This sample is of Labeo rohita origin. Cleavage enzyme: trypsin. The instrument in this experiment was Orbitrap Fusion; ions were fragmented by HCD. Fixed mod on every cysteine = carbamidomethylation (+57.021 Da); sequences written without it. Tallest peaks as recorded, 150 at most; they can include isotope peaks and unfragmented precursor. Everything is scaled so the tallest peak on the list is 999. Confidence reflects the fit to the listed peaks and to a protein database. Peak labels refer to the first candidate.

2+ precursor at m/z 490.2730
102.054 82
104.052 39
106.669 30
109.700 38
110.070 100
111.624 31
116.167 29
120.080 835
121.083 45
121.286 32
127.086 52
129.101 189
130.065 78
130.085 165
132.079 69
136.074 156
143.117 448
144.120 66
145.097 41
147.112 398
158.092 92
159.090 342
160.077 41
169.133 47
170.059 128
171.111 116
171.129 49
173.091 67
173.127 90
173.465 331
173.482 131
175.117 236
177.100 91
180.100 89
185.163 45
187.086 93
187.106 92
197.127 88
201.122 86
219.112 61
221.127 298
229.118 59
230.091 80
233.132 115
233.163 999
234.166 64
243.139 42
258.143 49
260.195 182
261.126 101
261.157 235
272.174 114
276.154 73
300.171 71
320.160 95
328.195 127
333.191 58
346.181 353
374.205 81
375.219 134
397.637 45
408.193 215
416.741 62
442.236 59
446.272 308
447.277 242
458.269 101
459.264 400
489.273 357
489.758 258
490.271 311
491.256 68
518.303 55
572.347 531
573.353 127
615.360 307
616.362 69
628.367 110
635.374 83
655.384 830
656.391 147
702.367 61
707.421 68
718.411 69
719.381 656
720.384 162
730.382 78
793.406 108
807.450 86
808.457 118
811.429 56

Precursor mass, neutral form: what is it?
It comes to 978.531 Da, via (m/z − 1.00728) × 2.

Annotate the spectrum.
175.117  y1
346.181  y3
459.264  y4
572.347  y5
719.381  y6
261.157  b2
408.193  b3
158.092  y1-NH3
442.236  y4-NH3
655.384  y6-CH4SO
233.163  a2
458.269  precursor-CH4SO 2+
490.271  precursor 2+
374.205  IM[+15.9949]L internal
104.052  immonium M
120.080  immonium F
121.083  immonium F 13C
234.166  a2 13C
573.353  y5 13C
656.391  y6-CH4SO 13C
720.384  y6 13C

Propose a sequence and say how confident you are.
1. FIM[+15.9949]LLGNR | confident